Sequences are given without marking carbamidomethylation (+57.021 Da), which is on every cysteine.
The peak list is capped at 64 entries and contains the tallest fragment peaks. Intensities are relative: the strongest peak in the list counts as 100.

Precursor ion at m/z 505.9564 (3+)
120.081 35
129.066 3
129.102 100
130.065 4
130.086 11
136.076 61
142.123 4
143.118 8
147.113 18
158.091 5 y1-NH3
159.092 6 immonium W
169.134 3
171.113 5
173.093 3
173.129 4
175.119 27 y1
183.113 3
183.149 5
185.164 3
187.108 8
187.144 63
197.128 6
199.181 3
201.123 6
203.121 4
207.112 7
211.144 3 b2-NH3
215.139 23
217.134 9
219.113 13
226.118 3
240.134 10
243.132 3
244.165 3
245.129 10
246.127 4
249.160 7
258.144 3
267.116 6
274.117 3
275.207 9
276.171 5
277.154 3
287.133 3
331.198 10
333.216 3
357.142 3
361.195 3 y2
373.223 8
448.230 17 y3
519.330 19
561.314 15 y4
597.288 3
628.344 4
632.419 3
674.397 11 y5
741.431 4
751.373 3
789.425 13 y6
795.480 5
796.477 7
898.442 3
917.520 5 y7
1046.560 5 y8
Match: VKEIEKDIISWR
ID confidence: 0.98
Monoisotopic mass: 1514.8457 Da; Precursor error: +1.1 ppm; Intensity explained: 17%; Backbone bonds with an ion: 8 of 11; Protein's organism: Treponema denticola; Measured neutral mass: 1514.847 Da; Order taken from the database: V1-I4

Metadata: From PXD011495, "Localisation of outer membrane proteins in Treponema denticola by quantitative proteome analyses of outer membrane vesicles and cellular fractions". Source organism: Treponema denticola ATCC 35405. Experimental condition: strain: ATCC 35405. Peptides were produced with trypsin as the protease. The instrument was Q Exactive.